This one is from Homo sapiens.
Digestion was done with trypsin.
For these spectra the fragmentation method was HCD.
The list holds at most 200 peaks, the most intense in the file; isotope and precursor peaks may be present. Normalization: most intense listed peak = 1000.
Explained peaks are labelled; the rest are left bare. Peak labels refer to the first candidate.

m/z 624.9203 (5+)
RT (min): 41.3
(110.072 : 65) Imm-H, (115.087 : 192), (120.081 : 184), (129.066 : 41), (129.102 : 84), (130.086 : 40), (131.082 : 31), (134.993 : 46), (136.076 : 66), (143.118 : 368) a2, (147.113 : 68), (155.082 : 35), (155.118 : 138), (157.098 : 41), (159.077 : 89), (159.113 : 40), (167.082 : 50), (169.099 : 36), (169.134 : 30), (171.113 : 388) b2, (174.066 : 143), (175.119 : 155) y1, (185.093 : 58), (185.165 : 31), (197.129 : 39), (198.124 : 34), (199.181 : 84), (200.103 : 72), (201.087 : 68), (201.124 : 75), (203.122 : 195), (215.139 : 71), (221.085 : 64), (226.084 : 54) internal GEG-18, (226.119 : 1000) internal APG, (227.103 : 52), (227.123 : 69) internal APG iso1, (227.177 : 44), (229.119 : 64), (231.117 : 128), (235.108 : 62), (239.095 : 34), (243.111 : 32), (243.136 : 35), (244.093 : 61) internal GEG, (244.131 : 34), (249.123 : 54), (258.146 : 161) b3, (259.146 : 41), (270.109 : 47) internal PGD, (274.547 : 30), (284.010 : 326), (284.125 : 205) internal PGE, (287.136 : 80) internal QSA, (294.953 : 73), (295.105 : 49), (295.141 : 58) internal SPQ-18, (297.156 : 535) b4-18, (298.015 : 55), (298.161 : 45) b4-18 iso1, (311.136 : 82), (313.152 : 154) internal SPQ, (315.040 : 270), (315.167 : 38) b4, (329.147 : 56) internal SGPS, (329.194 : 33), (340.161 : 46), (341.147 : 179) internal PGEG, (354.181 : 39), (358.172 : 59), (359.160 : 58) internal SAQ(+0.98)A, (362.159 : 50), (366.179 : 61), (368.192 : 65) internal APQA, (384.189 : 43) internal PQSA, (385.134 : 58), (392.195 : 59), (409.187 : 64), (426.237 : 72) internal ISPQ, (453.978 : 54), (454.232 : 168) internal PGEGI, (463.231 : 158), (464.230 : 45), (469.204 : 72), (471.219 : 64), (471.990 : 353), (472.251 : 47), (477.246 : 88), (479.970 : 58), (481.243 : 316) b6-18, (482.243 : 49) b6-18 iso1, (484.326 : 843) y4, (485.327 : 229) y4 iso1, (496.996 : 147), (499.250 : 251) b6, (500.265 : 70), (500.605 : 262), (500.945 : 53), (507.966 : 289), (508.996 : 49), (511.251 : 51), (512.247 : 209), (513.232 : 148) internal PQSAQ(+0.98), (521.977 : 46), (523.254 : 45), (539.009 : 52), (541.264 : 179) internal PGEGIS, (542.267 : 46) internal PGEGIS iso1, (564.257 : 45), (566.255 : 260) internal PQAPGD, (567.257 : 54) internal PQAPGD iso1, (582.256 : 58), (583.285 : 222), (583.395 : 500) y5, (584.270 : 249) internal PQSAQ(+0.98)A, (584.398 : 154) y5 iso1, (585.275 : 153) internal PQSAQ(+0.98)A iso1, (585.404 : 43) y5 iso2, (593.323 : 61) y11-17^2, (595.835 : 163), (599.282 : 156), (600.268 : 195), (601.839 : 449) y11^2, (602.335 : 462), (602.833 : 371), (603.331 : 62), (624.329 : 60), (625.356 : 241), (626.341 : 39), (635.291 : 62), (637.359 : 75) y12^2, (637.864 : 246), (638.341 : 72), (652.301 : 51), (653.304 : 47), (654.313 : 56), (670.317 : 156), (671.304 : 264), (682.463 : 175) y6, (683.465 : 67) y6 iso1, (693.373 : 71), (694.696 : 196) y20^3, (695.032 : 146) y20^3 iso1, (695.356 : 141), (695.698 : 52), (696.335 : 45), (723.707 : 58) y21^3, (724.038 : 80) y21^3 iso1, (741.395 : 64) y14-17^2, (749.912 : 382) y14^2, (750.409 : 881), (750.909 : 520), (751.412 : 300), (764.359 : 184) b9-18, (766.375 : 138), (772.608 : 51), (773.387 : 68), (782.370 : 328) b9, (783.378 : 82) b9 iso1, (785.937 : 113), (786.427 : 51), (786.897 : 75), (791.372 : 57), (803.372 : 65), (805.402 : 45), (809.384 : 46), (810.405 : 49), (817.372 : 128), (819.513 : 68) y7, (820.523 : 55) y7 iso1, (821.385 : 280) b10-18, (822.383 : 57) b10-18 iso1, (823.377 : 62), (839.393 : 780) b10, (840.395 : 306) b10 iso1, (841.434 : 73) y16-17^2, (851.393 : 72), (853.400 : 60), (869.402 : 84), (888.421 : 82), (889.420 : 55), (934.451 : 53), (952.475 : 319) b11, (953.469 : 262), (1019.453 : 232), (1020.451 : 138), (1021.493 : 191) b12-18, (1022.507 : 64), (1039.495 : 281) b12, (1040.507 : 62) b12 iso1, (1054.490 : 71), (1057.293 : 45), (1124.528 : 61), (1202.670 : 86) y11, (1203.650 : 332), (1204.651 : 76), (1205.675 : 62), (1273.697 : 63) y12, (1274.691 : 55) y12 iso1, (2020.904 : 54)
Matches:
1) VASGPSPGEGISPQSAQ(+0.98)APQAPGDNHVVPVLR (0.40)
2) VASGPSPGEGISPQ(+0.98)SAQAPQAPGDNHVVPVLR (0.30)
3) VASGPSPGEGISPQSAQAPQ(+0.98)APGDNHVVPVLR (0.15)
4) something else (0.15)
Same sequence; the site is what is uncertain.
Observed mass: 3119.565 Da